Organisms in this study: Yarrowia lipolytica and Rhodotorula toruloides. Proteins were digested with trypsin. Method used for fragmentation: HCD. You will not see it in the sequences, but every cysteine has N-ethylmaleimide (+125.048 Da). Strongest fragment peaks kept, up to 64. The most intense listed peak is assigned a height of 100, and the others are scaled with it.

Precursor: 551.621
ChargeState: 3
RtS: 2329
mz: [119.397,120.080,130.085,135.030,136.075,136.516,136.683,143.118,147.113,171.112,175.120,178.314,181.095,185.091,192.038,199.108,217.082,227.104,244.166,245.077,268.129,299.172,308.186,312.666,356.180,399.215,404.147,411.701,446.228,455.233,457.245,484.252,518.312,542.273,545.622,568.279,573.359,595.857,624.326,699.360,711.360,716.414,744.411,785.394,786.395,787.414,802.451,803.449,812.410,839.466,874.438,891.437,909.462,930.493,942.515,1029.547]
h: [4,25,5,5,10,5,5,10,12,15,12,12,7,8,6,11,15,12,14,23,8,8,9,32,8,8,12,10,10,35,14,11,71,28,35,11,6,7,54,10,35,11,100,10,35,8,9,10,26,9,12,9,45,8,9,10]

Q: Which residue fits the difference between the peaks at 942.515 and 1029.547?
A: Observed difference: 87.032. Matching residue: serine (S). Residue mass: 87.032.

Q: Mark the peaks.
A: 175.120 y1 | 399.215 y3 | 624.326 y5 | 312.666 y5++ | 711.360 y6 | 356.180 y6++ | 812.410 y7 | 909.462 y8 | 455.233 y8++ | 568.279 y10++ | 518.312 b4 | 308.186 b5++ | 744.411 b6 | 942.515 b8 | 1029.547 b9 | 891.437 y8-H2O | 446.228 y8-H2O++ | 716.414 a6 | 545.622 parent-H2O+++ | 199.108 int. PT | 227.104 int. PE | 120.080 imm(F)

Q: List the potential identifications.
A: {"RFTIPEPTSPQSHR": "99%"}